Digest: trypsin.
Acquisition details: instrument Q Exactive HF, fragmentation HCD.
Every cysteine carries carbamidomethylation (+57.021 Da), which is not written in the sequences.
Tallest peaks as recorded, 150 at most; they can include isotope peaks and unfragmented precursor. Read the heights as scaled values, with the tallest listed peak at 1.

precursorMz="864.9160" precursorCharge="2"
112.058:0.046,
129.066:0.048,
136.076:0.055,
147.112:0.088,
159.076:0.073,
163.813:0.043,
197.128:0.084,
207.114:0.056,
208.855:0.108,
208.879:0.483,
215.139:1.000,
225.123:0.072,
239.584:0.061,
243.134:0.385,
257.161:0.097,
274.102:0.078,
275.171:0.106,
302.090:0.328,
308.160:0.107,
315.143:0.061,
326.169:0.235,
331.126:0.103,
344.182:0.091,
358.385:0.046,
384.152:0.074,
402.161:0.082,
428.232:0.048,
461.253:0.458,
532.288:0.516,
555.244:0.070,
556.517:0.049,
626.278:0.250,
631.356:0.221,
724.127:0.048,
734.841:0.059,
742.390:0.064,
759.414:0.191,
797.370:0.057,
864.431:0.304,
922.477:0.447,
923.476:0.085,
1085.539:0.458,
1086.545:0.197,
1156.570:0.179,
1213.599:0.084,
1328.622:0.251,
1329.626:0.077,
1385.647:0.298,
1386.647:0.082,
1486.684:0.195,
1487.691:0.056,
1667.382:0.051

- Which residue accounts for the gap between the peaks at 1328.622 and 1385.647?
  Difference 57.025, in line with glycine (G) (residue mass 57.021).

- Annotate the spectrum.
  y1 +K = 147.112 | y2 +Q = 275.171 | y3 +W = 461.253 | y4 +A = 532.288 | y5 +V = 631.356 | y6 +Q = 759.414 | y7 +Y = 922.477 | y8 +Y = 1085.539 | y9 +A = 1156.570 | y10 +G = 1213.599 | y11 +N[Deamidated] = 1328.622 | y12 +G = 1385.647 | y13 +T = 1486.684 | b2 +EI = 243.134 | b3 +T = 344.182 | y2-H2O = 257.161 | y6-NH3 = 742.390 | y13-H2O^2 = 734.841 | b2-H2O = 225.123 | b3-H2O = 326.169 | b6-H2O = 555.244 | b7-H2O = 626.278 | a2 = 215.139 | internal-GA = 129.066 | internal-TG = 159.076 | internal-TGN[Deamidated] = 274.102 | internal-WQ = 315.143 | internal-TGN[Deamidated]G = 331.126 | Imm-Y = 136.076 | y7 13C = 923.476 | y8 13C = 1086.545 | y11 13C = 1329.626 | y12 13C = 1386.647 | y13 13C = 1487.691

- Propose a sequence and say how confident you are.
  EITGN[Deamidated]GAYYQVAWQK (prob. 0.99)

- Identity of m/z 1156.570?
  m/z 1156.570 = y9; the last 9 residues (AYYQVAWQK), charge 1+.

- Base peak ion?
  Ion a2 is the peak at m/z 215.139: the first 2 residues (EI), charge 1+, minus CO.

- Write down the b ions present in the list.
  b2 and b3.

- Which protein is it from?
  Uncharacterized protein (BSQ50_12225, A0A3S6QYZ2, Liquorilactobacillus nagelii), residues 26 to 40; it is shared, with other genes numbering 1.